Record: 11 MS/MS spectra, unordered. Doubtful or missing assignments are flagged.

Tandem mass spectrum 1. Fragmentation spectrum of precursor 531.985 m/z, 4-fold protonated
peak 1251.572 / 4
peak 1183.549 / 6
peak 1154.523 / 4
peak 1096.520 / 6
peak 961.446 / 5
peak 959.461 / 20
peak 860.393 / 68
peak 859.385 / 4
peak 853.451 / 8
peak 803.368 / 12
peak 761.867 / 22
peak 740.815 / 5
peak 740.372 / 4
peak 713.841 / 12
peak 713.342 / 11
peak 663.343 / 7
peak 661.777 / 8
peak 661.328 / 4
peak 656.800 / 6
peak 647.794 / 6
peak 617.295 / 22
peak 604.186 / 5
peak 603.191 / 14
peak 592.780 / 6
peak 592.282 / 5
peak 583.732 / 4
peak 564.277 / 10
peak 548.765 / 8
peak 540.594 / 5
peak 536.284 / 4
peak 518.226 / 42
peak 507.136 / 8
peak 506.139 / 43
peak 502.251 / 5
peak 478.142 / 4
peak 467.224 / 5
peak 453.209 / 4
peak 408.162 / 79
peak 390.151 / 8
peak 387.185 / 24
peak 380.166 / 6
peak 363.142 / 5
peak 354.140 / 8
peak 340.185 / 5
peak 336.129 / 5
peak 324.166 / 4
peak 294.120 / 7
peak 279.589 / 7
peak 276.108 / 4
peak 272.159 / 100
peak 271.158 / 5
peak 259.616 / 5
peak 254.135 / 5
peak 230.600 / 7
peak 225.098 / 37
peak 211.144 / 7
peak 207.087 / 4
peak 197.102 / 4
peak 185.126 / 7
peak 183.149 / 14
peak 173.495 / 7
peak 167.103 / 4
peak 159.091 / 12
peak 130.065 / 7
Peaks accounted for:
imm. W 159.091
int(PL-CO) 183.149
y1+ 185.126
a2+ 197.102
b2-H2O+ 207.087
int(PL) 211.144
b2+ 225.098
y4++ 259.616
y2+ 272.159
b3-H3PO4+ 294.120
int(SHV) 324.166
int(ESH-H2O) 336.129
int(PLE) 340.185
int(ESH) 354.140
y3+ 387.185
b4-H3PO4+ 408.162
int(ESHV) 453.209
int(LESH) 467.224
a4+ 478.142
b4+ 506.139
b4+ iso1 507.136
y4+ 518.226
y14+++ 540.594
y9++ 548.765
int(PLESH) 564.277
b10++ 583.732
y10++ 592.282
y10++ iso1 592.780
b5+ 603.191
b5+ iso1 604.186
y5+ 617.295
y11-H2O++ 647.794
y11++ 656.800
int(PPLESH) 661.328
b12++ 661.777
int(PLESHV) 663.343
y12++ 713.342
y12++ iso1 713.841
y13++ 761.867
y6+ 803.368
y7+ 860.393
y8+ 959.461
y9+ 1096.520
y10+ 1183.549
First choice: HSS(+79.97)NPPLESHVGWVMDSR(+10.01) (0.90); alternatively HS(+79.97)SNPPLESHVGWVMDSR(+10.01) (0.10)
Too few site-determining ions to place the modification firmly.
Backbone bonds with an ion: 15 of 17

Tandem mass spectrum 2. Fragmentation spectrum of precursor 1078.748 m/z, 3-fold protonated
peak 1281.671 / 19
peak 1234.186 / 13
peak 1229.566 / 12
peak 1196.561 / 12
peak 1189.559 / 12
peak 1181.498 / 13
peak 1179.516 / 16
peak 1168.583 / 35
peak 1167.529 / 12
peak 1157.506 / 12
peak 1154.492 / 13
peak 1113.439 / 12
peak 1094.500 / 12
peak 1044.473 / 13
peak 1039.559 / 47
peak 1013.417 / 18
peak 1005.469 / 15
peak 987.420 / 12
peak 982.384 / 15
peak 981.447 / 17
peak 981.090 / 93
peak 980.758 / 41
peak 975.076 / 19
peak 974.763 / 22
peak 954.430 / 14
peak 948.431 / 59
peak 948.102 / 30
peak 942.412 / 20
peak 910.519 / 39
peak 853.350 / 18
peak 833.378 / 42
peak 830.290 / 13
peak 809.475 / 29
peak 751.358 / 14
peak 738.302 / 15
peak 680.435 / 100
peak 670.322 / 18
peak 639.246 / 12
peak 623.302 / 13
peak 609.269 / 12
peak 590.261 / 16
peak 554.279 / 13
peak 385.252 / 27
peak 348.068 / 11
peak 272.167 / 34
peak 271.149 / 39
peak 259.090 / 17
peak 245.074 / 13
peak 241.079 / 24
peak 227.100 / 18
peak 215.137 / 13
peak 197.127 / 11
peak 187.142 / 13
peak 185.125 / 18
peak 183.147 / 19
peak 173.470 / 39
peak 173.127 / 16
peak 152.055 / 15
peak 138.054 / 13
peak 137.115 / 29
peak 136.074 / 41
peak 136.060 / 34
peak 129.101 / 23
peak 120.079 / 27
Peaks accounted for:
b2++ 136.074
b2+ 271.149
y2+ 272.167
y3+ 385.252
b4+ 554.279
b5-H3PO4+ 623.302
b10-H3PO4++ 639.246
y6+ 680.435
b6-H3PO4+ 738.302
y7+ 809.475
b7-H3PO4+ 853.350
y8+ 910.519
b8-H3PO4+ 982.384
y9+ 1039.559
y10+ 1168.583
y11+ 1281.671
First choice: RNPWS(+79.97)DDES(+79.97)KS(+79.97)ES(+79.97)DLEETEPVVIPR (0.99)
Backbone bonds with an ion: 10 of 24

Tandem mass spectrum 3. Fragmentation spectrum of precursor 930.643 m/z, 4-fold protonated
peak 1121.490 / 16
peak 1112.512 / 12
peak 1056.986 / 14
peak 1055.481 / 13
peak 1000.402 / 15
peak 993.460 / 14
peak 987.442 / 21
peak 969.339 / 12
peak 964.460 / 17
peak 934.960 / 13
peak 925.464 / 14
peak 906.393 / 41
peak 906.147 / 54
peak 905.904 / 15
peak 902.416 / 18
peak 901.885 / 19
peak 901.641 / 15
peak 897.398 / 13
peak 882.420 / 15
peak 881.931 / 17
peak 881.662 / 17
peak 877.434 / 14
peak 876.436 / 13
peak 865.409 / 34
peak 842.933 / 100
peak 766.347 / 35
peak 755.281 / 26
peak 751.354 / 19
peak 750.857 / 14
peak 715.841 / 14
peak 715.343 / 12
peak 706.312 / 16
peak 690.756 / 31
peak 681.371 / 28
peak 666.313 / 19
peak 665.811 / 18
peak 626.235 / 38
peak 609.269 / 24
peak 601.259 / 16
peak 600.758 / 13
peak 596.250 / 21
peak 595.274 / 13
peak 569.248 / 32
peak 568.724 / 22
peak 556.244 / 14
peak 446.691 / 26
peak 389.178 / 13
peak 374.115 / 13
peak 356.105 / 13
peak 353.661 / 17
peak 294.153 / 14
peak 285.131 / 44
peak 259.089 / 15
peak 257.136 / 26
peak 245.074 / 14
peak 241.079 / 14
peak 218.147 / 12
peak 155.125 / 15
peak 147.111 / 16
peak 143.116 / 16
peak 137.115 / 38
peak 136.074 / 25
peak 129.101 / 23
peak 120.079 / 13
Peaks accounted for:
imm. F 120.079
y1-H2O+ 129.101
y1+ 147.111
y2+ 218.147
int(EE-H2O) 241.079
int(DE) 245.074
a2+ 257.136
int(EE) 259.089
b2+ 285.131
b5++ 353.661
int(DEE-H2O) 356.105
int(DEE) 374.115
b6++ 389.178
b7++ 446.691
b9++ 568.724
b4+ 569.248
y5+ 596.250
b10++ 626.235
y12++ 681.371
b11++ 690.756
b5+ 706.312
b12++ 755.281
y7+ 766.347
y15++ 842.933
y8+ 865.409
y16-H3PO4++ 877.434
b21+++ 881.662
prec-H3PO4++++ 906.147
prec-H3PO4++++ iso1 906.393
y17-H3PO4++ 934.960
b16-H3PO4++ 969.339
y19-H3PO4++ 1056.986
First choice: HFFHHADEDDEEEDDS(+79.97)PPERQIVVGIC(+57.02)SMAK (0.99)
Backbone bonds with an ion: 17 of 30

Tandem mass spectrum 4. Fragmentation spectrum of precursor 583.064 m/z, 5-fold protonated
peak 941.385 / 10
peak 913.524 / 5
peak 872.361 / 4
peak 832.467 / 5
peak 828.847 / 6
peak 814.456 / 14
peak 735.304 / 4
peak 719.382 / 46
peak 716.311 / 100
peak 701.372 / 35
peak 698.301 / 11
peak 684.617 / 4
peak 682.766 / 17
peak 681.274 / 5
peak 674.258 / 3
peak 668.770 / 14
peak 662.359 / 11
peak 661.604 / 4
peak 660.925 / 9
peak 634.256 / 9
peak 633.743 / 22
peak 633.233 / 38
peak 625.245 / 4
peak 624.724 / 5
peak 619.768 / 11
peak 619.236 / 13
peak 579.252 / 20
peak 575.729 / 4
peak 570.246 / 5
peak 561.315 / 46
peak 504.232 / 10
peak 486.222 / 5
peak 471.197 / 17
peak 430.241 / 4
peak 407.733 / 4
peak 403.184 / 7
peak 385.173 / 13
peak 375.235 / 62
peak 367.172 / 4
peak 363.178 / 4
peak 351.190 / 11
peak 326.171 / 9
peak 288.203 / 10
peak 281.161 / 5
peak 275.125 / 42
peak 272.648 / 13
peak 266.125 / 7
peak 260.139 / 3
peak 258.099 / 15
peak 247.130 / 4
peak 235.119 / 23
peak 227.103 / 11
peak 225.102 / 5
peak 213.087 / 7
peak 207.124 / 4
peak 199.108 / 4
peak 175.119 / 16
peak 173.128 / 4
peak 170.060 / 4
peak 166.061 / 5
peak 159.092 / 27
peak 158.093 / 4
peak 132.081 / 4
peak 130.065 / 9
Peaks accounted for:
y1-NH3+ 158.093
imm. W 159.092
y1+ 175.119
int(TP) 199.108
int(PH-CO) 207.124
int(PD) 213.087
int(PE) 227.103
int(PH) 235.119
a2+ 247.130
int(HQ) 266.125
y4-NH3++ 272.648
b2+ 275.125
y4++ 281.161
y2+ 288.203
int(PEV) 326.171
y6-H2O++ 351.190
int(PHQ) 363.178
int(HQT) 367.172
y3+ 375.235
b3-H2O+ 385.173
b3+ 403.184
y7-H2O++ 407.733
b4-H2O+ 486.222
b4+ 504.232
y4+ 561.315
b16+++ 660.925
y5+ 662.359
b6-H2O+ 698.301
y6-H2O+ 701.372
b6+ 716.311
y6+ 719.382
int(PHQEEN) 735.304
y7-H2O+ 814.456
b14-H3PO4++ 828.847
y7+ 832.467
y8-H2O+ 913.524
First choice: HHQTPDPHQEENHS(+79.97)PEVIGTWSLR (0.98)
Backbone bonds with an ion: 12 of 23

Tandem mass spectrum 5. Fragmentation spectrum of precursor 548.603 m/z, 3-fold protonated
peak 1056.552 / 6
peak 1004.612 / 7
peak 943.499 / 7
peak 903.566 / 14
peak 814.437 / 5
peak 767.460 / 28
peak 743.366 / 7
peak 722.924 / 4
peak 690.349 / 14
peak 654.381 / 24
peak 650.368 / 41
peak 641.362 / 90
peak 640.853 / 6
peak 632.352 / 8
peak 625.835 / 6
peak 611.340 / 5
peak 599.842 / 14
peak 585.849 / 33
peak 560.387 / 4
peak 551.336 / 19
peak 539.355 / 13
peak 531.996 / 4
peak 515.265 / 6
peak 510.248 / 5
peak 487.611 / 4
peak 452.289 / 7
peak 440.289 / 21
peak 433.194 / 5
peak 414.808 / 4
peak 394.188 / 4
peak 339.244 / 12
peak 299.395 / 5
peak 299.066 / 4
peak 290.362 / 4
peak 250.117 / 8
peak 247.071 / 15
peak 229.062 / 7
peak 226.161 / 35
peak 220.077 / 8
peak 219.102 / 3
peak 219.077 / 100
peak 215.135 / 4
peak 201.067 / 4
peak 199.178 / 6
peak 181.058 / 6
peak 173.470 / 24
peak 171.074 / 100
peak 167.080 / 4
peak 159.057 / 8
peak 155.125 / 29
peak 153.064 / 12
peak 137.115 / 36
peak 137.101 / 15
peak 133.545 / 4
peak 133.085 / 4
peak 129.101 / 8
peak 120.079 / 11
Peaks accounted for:
y1-H2O+ 137.115
y1+ 155.125
int(TL) 215.135
a2+ 219.077
a2+ iso1 220.077
y2+ 226.161
b2-H2O+ 229.062
b2+ 247.071
y3+ 339.244
y4+ 440.289
y8++ 452.289
y13+++ 510.248
y5+ 539.355
y10++ 551.336
y11-H3PO4++ 585.849
y11-H2O++ 625.835
y12-H3PO4++ 650.368
y6+ 654.381
y12-H2O++ 690.349
y7+ 767.460
y8+ 903.566
y9+ 1004.612
First choice: DMES(+79.97)PTK(+8.01)LDVTLAK(+8.01) (0.99)
Backbone bonds with an ion: 12 of 13

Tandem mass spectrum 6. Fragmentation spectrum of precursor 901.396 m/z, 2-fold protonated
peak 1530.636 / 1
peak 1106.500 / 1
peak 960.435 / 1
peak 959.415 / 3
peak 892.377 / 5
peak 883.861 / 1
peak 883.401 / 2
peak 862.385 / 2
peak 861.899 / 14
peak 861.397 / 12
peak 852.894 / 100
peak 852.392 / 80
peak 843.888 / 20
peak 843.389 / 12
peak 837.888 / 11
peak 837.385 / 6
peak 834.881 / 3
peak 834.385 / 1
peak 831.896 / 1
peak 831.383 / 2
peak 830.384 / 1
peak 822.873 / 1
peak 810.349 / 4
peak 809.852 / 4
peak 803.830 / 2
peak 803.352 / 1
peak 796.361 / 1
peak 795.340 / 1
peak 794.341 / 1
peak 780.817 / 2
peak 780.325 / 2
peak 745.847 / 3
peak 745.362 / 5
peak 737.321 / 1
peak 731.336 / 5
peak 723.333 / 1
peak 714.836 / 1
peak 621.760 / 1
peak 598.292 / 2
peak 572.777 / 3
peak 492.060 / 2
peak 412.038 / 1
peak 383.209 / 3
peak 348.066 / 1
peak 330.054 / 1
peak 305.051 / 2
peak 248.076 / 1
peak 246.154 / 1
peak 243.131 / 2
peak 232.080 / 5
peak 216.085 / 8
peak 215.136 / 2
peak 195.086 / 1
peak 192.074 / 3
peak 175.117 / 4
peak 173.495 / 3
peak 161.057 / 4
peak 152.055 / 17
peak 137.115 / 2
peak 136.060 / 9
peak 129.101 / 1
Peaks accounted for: none
First choice: unassigned

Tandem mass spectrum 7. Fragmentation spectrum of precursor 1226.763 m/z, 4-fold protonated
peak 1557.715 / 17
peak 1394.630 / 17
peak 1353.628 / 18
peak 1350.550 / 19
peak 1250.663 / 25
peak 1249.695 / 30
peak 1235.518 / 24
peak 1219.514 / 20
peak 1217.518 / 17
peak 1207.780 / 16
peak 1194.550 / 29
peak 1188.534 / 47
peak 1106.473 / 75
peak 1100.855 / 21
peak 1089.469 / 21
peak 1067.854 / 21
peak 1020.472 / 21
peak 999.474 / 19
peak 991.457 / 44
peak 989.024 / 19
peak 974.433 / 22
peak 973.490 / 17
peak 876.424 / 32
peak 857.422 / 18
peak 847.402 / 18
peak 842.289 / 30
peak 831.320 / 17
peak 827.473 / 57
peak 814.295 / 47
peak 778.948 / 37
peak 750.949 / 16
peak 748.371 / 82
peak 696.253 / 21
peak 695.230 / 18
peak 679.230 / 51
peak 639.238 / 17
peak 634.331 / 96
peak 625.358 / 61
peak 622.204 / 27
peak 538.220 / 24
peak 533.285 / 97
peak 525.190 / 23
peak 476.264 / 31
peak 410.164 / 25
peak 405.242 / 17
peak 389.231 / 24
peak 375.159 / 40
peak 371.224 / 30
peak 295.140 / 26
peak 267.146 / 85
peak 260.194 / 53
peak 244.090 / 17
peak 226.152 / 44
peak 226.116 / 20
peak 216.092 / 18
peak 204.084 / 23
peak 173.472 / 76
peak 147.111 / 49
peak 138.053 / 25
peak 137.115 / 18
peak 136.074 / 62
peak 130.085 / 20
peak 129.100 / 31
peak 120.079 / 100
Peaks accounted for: none
First choice: no peptide assigned

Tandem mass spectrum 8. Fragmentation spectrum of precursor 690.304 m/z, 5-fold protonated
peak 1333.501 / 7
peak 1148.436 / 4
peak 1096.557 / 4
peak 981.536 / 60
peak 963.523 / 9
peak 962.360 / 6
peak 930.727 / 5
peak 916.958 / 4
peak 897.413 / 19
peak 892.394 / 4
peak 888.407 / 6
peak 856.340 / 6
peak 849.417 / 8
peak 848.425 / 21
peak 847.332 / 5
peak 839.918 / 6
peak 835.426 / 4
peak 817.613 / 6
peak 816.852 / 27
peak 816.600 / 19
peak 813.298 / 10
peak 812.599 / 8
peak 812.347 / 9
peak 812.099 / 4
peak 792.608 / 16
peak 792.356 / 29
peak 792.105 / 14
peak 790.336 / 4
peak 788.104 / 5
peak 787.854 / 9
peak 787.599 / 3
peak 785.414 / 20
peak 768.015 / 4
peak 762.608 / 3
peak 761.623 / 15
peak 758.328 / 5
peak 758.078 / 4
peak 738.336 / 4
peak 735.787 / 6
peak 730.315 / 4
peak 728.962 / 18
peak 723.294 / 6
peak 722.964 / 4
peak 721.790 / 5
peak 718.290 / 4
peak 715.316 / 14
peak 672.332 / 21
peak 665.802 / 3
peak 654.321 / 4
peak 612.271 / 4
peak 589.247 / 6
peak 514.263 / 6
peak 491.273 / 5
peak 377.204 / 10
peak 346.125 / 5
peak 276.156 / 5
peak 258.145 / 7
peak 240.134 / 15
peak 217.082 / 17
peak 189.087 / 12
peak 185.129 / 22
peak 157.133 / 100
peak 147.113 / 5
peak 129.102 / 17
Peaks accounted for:
y1-H2O+ 129.102
y1+ 147.113
a2+ 157.133
b2+ 185.129
int(SE-CO) 189.087
int(SE) 217.082
y2-H2O+ 258.145
y2+ 276.156
int(SEE) 346.125
y3+ 377.204
y9++ 491.273
y4+ 514.263
y6-H2O+ 654.321
y6+ 672.332
y20+++ 768.015
y7+ 785.414
int(PYRNS(+79.97)D) 813.298
y15-H3PO4++ 848.425
y15-H2O++ 888.407
y15++ 897.413
y16-H3PO4++ 916.958
y24+++ 930.727
y9-H2O+ 963.523
y9+ 981.536
y10+ 1096.557
First choice: ALSEEKDEEDGENAHPYRNS(+79.97)DPVIGTHTEK (0.99)
Backbone bonds with an ion: 12 of 29

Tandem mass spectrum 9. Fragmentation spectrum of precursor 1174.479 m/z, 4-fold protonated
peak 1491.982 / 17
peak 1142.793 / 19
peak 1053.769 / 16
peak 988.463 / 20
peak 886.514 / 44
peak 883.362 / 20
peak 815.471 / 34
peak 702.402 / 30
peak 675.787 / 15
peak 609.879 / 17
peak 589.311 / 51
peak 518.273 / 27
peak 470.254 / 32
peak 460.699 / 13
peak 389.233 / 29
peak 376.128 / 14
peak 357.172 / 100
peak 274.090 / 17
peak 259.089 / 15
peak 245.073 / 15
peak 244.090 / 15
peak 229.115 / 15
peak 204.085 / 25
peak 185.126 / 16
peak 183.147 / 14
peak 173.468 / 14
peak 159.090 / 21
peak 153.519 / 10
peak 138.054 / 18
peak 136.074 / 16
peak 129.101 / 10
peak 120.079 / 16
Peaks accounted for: none
First choice: no confident match

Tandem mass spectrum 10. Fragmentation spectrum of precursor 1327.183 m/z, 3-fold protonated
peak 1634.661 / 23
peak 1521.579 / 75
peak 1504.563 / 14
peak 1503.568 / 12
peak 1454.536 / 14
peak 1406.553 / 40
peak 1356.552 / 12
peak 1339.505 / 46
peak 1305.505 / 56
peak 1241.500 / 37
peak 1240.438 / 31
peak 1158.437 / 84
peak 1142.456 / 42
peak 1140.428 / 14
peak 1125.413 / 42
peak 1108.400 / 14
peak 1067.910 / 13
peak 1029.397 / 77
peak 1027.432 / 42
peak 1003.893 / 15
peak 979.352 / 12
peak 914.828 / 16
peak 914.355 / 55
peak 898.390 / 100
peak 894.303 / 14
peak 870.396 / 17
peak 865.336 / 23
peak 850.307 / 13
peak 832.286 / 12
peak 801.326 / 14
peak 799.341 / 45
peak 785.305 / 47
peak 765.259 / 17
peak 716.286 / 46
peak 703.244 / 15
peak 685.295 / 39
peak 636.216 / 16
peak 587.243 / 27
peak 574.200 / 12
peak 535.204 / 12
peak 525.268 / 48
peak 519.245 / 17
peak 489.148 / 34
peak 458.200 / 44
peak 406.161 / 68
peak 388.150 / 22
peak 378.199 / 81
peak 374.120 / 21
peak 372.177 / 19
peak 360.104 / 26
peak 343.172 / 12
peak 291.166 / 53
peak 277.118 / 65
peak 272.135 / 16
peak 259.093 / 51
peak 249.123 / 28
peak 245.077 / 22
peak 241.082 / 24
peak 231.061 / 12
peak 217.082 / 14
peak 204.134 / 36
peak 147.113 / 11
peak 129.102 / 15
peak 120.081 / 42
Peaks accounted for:
imm. F 120.081
y1-H2O+ 129.102
y1+ 147.113
y2+ 204.134
int(DT) 217.082
int(DD) 231.061
int(EE-H2O) 241.082
int(DE) 245.077
int(TF) 249.123
int(EE) 259.093
b2+ 272.135
int(EF) 277.118
y3+ 291.166
b3+ 343.172
int(DDE) 360.104
int(EEL) 372.177
int(DEE) 374.120
y4+ 378.199
int(EEF-H2O) 388.150
int(EEF) 406.161
b4+ 458.200
int(DDEE) 489.148
int(FEEL) 519.245
y5+ 525.268
int(EEFE) 535.204
b5+ 587.243
y6+ 685.295
b6+ 716.286
y7+ 799.341
b15-H3PO4++ 865.336
b8-H3PO4+ 898.390
b9-H3PO4+ 1027.432
y9+ 1029.397
b18-H3PO4++ 1067.910
b9+ 1125.413
y10-H2O+ 1140.428
b10-H3PO4+ 1142.456
y10+ 1158.437
b10+ 1240.438
y11+ 1305.505
b11+ 1339.505
b12-H3PO4+ 1356.552
y12+ 1406.553
b12+ 1454.536
y13-H2O+ 1503.568
y13-NH3+ 1504.563
y13+ 1521.579
y14+ 1634.661
First choice: RDADEES(+79.97)IEDVDDEEFEELIDTFEDDNC(+57.02)FSSGK (0.98)
Backbone bonds with an ion: 22 of 32

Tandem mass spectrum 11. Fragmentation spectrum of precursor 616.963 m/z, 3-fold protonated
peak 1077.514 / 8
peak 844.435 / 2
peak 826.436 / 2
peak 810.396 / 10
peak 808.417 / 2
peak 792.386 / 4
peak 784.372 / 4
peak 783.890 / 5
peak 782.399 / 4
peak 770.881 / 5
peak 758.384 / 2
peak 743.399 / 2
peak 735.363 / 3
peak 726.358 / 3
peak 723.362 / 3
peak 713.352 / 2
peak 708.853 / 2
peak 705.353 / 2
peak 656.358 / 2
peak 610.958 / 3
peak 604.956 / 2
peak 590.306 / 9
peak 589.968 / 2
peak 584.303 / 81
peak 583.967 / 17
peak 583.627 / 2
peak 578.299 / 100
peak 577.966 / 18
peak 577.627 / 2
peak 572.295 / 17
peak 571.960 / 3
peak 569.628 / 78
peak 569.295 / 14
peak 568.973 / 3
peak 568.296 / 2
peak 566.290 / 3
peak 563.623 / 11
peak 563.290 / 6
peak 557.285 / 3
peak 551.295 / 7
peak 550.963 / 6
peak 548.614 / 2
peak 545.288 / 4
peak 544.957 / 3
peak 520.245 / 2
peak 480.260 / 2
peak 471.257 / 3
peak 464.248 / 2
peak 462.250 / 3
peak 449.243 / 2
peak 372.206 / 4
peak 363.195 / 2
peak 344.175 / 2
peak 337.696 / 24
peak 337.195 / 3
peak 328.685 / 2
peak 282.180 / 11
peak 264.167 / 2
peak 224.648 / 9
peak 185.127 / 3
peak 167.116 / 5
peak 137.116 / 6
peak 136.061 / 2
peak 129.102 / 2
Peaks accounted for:
y1-H2O+ 167.116
y1+ 185.127
y3++ 224.648
b2+ 264.167
y2+ 282.180
y5++ 337.696
y6-H3PO4++ 372.206
b4+ 464.248
y8-H3PO4++ 471.257
y8++ 520.245
prec-H3PO4+++ 584.303
prec-H2O+++ 610.958
b7-H2O+ 705.353
y13-H3PO4++ 708.853
b7+ 723.362
b14-H3PO4++ 735.363
y6-H3PO4+ 743.399
a8+ 782.399
b15-H3PO4++ 783.890
b8-H2O+ 792.386
b8+ 810.396
b11-H3PO4+ 1077.514
First choice: R(+10.01)PAEATSSPTS(+79.97)PER(+10.01)PR(+10.01) (0.98)
Backbone bonds with an ion: 8 of 15

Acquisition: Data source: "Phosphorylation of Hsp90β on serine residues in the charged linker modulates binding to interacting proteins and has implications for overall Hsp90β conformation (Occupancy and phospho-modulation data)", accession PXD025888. The origin of the sample is Homo sapiens. The experiment used Orbitrap Fusion as its mass spectrometer.